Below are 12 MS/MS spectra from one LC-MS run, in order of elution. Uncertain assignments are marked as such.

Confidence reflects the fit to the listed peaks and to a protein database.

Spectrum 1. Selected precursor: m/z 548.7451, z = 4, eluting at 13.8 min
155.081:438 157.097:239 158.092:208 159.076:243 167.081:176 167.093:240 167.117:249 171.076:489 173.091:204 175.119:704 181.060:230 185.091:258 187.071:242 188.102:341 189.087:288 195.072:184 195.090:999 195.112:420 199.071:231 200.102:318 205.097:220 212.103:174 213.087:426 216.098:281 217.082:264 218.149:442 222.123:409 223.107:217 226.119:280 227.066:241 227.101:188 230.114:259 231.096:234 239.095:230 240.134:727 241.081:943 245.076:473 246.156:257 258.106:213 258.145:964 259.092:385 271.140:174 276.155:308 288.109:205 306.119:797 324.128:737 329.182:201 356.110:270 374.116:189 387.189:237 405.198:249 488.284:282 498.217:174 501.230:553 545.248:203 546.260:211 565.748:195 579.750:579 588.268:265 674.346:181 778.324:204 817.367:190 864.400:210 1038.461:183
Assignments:
mz,ion
276.155,y2+
405.198,y3+
778.324,y6+
195.090,b2+
324.128,b3+
579.750,b9++
258.145,y2-H2O+
387.189,y3-H2O+
306.119,b3-H2O+
167.093,a2+
356.110,internal EDE-H2O
374.116,internal EDE
501.230,internal KQED
545.248,internal GEW[+15.9949]R
Candidates, best first:
1. HGEW[+15.9949]RPSYEKQEDEEEK, less likely, 35%

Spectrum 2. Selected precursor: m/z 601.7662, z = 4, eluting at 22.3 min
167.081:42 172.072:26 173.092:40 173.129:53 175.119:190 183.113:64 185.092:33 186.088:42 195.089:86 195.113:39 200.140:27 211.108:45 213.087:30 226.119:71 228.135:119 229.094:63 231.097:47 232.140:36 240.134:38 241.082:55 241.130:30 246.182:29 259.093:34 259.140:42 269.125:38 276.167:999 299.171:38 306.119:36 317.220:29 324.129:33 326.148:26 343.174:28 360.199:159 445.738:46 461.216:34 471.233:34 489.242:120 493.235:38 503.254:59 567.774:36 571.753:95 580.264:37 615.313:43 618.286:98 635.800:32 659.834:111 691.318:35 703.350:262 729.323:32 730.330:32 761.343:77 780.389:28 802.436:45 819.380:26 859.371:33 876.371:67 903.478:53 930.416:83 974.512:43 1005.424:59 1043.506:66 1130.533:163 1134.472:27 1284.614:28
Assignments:
mz,ion
175.119,y1+
360.199,y3+
489.242,y4+
618.286,y5+
761.343,y6+
876.371,y7+
1005.424,y8+
195.089,b2+
324.129,b3+
571.753,b9++
635.800,b10++
343.174,y3-NH3+
471.233,y4-H2O+
306.119,b3-H2O+
691.318,b11-H2O++
Candidates, best first:
1. HGEWRPSYEKEEDE[+14.0157]EEGQR, more likely than not, 80%
2. HGEWRPSYEKEED[+14.0157]EEEGQR, less likely, 5%
The fragments leave the site open.

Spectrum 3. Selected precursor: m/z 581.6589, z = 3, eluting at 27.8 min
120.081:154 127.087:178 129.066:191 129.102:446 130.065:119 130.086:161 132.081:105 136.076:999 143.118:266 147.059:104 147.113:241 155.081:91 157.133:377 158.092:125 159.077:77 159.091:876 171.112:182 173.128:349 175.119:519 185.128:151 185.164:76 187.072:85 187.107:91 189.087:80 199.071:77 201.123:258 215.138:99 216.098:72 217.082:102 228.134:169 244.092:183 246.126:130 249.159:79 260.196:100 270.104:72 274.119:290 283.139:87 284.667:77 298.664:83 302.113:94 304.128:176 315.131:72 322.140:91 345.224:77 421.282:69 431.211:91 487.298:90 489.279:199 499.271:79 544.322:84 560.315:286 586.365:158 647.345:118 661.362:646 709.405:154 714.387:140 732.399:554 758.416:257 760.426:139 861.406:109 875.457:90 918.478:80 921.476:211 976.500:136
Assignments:
mz,ion
147.113,y1+
487.298,y4+
586.365,y5+
758.416,y7+
921.476,y8+
274.119,b2+
499.271,b4+
298.664,b5++
709.405,b6+
129.102,y1-H2O+
130.086,y1-NH3+
147.059,a1+
246.126,a2+
421.282,internal PPII
136.076,imm. Y
Candidates, best first:
1. C[+71.0371]VKPPIIYGDVSRPK, more likely than not, 70%

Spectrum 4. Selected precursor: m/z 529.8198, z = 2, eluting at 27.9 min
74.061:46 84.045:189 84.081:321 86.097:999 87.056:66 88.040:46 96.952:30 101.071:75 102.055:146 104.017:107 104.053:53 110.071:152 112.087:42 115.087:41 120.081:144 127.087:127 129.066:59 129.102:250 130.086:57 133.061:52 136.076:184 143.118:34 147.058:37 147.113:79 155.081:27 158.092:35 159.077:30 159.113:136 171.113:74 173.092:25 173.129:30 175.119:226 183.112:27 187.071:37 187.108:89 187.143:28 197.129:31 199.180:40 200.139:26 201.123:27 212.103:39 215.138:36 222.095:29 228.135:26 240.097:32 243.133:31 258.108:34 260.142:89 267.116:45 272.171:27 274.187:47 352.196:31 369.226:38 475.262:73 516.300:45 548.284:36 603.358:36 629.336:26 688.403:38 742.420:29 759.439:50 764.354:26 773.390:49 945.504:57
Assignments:
mz,ion
175.119,y1+
475.262,y5+
759.439,y7+
187.108,b2+
158.092,y1-NH3+
629.336,y6-NH3+
742.420,y7-NH3+
159.113,a2+
86.097,imm. L/I
112.087,imm. R-NH3
Candidates, best first:
1. SVILK[+43.0058]GVGSR, less likely, 35%

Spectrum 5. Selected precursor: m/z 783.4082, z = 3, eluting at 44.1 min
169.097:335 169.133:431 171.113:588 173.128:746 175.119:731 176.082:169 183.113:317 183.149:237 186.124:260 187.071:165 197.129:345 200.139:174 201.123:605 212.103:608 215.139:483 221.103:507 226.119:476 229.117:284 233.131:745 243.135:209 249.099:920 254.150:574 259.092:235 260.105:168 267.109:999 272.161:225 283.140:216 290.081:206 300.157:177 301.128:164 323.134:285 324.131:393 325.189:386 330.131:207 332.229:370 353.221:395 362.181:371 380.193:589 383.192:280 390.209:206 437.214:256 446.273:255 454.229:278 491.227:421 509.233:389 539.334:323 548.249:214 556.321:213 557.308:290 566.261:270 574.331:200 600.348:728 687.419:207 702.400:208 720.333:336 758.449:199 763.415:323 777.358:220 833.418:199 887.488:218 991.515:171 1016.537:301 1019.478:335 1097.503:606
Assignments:
mz,ion
332.229,y2+
446.273,y3+
574.331,y4+
687.419,y5+
758.449,y6+
887.488,y7+
1016.537,y8+
267.109,b2+
380.193,b3+
509.233,b4+
720.333,b6+
833.418,b7+
1019.478,b9+
556.321,y4-H2O+
557.308,y4-NH3+
249.099,b2-H2O+
362.181,b3-H2O+
491.227,b4-H2O+
254.150,internal GLT-H2O
272.161,internal GLT
300.157,internal LEG
325.189,internal PNL
330.131,internal EEA
454.229,internal LEPN
Candidates, best first:
1. EHLEPNLEGLTVEEAIQNK[+57.0215]K, about even, 45%
2. EHLEPNLEGLTVEEAIQNKK[+57.0215], less likely, 25%
The fragments leave the site open.

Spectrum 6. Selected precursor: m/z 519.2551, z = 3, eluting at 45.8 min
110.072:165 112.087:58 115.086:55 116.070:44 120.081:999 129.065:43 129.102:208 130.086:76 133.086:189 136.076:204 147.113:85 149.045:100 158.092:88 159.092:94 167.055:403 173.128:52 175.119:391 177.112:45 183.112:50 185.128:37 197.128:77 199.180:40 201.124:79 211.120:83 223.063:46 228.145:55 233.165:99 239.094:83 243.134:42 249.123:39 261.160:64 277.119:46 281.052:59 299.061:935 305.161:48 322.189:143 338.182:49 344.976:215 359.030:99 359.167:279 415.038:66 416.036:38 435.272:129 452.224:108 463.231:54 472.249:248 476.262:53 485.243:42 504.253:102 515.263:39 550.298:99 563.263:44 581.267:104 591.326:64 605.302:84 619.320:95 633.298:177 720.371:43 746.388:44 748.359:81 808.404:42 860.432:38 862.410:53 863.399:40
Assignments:
mz,ion
175.119,y1+
338.182,y2+
452.224,y3+
581.267,y4+
359.167,b3+
472.249,b4+
619.320,b5+
748.359,b6+
862.410,b7+
158.092,y1-NH3+
591.326,a5+
720.371,a6+
112.087,imm. R-NH3
120.081,imm. F
136.076,imm. Y
Candidates, best first:
1. RSDLFENLQ[+0.9840]NYR, highly likely, 95%
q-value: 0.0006 | Order taken from the database: R1-D3

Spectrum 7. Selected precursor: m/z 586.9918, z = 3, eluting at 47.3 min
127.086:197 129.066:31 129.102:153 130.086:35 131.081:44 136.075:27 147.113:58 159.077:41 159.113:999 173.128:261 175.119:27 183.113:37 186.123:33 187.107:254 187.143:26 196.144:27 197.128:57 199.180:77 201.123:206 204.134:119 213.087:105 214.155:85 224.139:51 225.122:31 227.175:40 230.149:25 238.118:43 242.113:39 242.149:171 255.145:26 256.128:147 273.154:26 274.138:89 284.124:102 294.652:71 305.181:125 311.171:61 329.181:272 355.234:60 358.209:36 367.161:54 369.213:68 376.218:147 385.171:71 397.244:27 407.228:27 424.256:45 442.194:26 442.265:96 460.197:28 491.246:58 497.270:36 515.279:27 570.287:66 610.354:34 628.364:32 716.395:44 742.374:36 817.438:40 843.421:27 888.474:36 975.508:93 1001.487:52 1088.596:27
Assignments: none made
Candidates, best first: none found

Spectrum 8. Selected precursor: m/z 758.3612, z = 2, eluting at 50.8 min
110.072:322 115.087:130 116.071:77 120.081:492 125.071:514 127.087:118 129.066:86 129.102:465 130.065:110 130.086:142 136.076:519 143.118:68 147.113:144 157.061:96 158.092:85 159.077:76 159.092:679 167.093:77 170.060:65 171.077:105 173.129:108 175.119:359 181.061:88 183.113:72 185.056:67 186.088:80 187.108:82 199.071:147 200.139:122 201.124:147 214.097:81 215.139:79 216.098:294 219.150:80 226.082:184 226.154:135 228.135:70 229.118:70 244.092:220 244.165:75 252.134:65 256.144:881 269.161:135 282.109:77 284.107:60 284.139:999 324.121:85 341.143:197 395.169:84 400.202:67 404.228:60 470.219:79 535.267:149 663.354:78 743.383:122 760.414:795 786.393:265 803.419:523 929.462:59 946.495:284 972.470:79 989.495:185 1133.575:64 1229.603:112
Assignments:
mz,ion
175.119,y1+
404.228,y3+
535.267,y4+
803.419,y6+
989.495,y7+
244.092,b2+
341.143,b3+
158.092,y1-NH3+
786.393,y6-NH3+
972.470,y7-NH3+
226.082,b2-H2O+
324.121,b3-NH3+
216.098,a2+
400.202,internal PK[+43.0058]M
470.219,internal PWW
159.092,imm. W
Candidates, best first:
1. NEPWWPK[+43.0058]MQTR, highly likely, 85%
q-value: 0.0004 | Order taken from the database: N1-E2, P6-K7, Q9-T10

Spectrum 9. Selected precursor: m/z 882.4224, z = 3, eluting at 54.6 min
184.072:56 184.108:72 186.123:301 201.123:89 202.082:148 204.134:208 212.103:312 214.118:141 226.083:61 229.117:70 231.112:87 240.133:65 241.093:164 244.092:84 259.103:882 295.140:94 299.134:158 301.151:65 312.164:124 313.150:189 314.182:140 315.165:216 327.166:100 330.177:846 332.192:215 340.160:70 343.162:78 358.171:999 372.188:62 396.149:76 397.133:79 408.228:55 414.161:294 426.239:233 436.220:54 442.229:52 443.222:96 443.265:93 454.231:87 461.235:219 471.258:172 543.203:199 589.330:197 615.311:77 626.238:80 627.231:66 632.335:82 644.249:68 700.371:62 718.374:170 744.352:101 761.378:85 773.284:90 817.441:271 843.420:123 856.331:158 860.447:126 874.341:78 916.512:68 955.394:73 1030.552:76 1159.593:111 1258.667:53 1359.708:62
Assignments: none made
Candidates, best first: unidentified

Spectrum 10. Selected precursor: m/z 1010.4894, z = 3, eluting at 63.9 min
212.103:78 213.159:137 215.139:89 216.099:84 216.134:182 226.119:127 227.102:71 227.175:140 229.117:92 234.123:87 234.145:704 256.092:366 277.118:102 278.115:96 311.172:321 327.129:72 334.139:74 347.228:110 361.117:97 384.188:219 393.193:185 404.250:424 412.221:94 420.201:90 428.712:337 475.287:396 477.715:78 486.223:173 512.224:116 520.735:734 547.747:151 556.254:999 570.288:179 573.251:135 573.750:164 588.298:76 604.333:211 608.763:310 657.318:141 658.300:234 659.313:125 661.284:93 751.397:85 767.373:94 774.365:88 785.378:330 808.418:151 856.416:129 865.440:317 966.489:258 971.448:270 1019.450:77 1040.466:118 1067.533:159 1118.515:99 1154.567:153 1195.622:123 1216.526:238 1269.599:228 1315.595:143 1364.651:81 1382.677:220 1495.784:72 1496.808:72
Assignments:
mz,ion
1067.533,y9+
1382.677,y12+
229.117,b2+
785.378,b7+
971.448,b9+
767.373,b7-H2O+
1315.595,b13-H2O+
Candidates, best first:
1. LDQSLNNGEGFASSVQTLTHSILLGFDK plus a calcium ion in place of two protons (+37.947 Da), site not determined, less likely, 30%

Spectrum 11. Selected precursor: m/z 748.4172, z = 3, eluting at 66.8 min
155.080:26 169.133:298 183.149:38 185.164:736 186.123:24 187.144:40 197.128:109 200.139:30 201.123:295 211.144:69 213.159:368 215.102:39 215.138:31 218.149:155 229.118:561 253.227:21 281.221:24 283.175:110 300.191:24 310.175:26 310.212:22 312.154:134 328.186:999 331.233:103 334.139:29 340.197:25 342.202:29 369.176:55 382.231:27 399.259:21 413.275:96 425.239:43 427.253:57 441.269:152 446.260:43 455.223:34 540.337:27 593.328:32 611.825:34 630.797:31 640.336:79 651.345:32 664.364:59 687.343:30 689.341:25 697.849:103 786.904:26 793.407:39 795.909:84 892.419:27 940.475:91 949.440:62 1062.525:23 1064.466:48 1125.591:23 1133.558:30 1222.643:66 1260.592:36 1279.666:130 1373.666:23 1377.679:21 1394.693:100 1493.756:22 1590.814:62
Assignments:
mz,ion
218.149,y2+
331.233,y3+
446.260,y4+
593.328,y5+
664.364,y6+
793.407,y7+
940.475,y8+
1125.591,y10+
1222.643,y11+
611.825,y11++
1279.666,y12+
640.336,y12++
1394.693,y13+
697.849,y13++
1493.756,y14+
1590.814,y15+
795.909,y15++
213.159,b2+
328.186,b3+
441.269,b4+
540.337,b5+
200.139,y2-H2O+
201.123,y2-NH3+
689.341,y13-NH3++
786.904,y15-H2O++
310.175,b3-H2O+
185.164,a2+
300.191,a3+
413.275,a4+
155.080,internal GP
169.133,internal PV-CO
183.149,internal IP-CO
186.123,internal GK
197.128,internal PV
211.144,internal IP
215.102,internal VD
229.118,internal DL
283.175,internal PGK
310.212,internal VIP
312.154,internal PVN[+0.9840]
334.139,internal AFD
340.197,internal GPGK
369.176,internal PVN[+0.9840]G
425.239,internal IPVN[+0.9840]
427.253,internal VDLV
Candidates, best first:
1. LVDLVIPVN[+0.9840]GPGKFEAFDLAK, almost certain, 99%
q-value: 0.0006 | Order taken from the database: L1-V2, G12-K13, A20-K21

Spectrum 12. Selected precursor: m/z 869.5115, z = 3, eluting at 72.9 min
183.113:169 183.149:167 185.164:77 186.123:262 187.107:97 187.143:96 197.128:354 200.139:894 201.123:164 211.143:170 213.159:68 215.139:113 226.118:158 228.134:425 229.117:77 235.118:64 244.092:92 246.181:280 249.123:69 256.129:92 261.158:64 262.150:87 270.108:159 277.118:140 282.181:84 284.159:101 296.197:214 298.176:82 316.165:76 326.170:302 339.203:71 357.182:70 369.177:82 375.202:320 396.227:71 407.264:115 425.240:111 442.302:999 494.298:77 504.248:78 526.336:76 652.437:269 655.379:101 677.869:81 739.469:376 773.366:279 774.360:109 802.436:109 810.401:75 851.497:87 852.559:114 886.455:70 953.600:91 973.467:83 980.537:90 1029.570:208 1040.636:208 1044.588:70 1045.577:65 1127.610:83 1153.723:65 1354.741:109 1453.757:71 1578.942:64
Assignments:
mz,ion
246.181,y2+
442.302,y4+
652.437,y6+
739.469,y7+
852.559,y8+
953.600,y9+
1040.636,y10+
1153.723,y11+
228.134,b2+
375.202,b3+
504.248,b4+
1029.570,b9+
1354.741,b12+
677.869,b12++
200.139,a2+
183.113,internal IS-H2O
183.149,internal LP-CO
185.164,internal VI-CO
187.143,internal TL-CO
197.128,internal PV
201.123,internal IS
211.143,internal LP
213.159,internal VI
215.139,internal TL
229.117,internal LD
244.092,internal EGG
249.123,internal FE-CO
261.158,internal LF
277.118,internal FE
296.197,internal PVV
298.176,internal LSP
326.170,internal PLD
407.264,internal PLPV
425.240,internal PLDV
Candidates, best first:
1. NLFEGGIK[+57.0215]LPLDVISTLSPLPVVK, less likely, 35%
2. NLFEGGIK[+57.0215]LPLDVISTISPLPVVK, less likely, 35%
The sequence fits with Ile and with Leu.

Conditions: The digesting enzyme was trypsin. Ions fragmented via HCD.